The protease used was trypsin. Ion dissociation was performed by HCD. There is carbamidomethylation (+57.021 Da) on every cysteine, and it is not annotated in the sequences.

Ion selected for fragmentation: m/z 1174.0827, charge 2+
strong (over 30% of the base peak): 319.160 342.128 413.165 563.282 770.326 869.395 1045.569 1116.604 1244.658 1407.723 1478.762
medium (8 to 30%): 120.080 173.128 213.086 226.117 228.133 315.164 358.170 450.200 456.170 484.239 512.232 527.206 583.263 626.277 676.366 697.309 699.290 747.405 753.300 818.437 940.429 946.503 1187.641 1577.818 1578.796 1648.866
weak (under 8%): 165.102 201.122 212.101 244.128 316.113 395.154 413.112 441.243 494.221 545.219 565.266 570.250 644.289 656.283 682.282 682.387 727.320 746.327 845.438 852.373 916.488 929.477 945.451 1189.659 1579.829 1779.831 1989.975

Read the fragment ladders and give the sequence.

The precursor m/z of 1174.0827 at charge 2+ translates to a neutral mass of 2346.151 Da.

y ions in order from the C-terminus, measured from water plus a proton (19.018):
y 319.160: +300.142 = a gap that may be H + Y, or N + W (this step gives no order)
y 450.200: +131.040 = M
y 563.282: +113.082 = L/I
y 676.366: +113.084 = L/I
y 747.405: +71.039 = A
y 818.437: +71.032 = A
y 946.503: +128.066 = Q
y 1045.569: +99.066 = V
y 1116.604: +71.035 = A
y 1187.641: +71.037 = A
y 1244.658: +57.017 = G
y 1407.723: +163.065 = Y
y 1478.762: +71.039 = A
y 1577.818: +99.056 = V
y 1648.866: +71.048 = A
y 1989.975: +341.109 = a gap of unknown composition
Step from the final y ion to the whole peptide (MH+): 357.18 = a gap of unknown composition

b ladder from the N-terminus, baseline proton = 1.007:
b2 244.128: +243.121 = a gap that may be D + K, or G + W, or R + S (this step gives no order)
b3 358.170: +114.042 = N
b5 570.250: +212.080 = a gap that may be D + P (this step gives no order)
b6 699.290: +129.040 = E
b7 770.326: +71.036 = A
b8 869.395: +99.069 = V
b9 940.429: +71.034 = A

These steps get as far as <243.121>N<212.080>EAVAYGAAVQAALLM<300.142>, leaving the gaps open. Each L may be isoleucine.

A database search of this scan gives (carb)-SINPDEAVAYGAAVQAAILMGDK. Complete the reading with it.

Gap 243.121 -> (carb)-SI (243.122)
Gap 212.080 -> PD (212.080)
Gap 300.142 -> GDK (300.143)
Peptide mass: 2346.153 Da (calculated).

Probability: 99%
Assigned peaks: 1244.658 (y13), 413.165 (PDEA internal), 1478.762 (y15), 770.326 (b7), 1407.723 (y14), 342.128 (PDE internal), 563.282 (y5), 319.160 (y3), 869.395 (b8), 1116.604 (y11), 1045.569 (y10), 699.290 (b6), 512.232 (PDEAV internal), 676.366 (y6), 450.200 (y4), 946.503 (y9), 358.170 (b3), 1577.818 (y16), 747.405 (y7), 818.437 (y8), 940.429 (b9), 1187.641 (y12), 226.117 (b2-H2O), 456.170 (NPDE internal), 213.086 (PD internal), 228.133 (IN internal), 1648.866 (y17), 753.300 (b7-NH3), 929.477 (y9-NH3), 852.373 (b8-NH3), 1989.975 (y20), 212.101 (NP internal), 316.113 (DEA internal), 570.250 (b5), 244.128 (b2)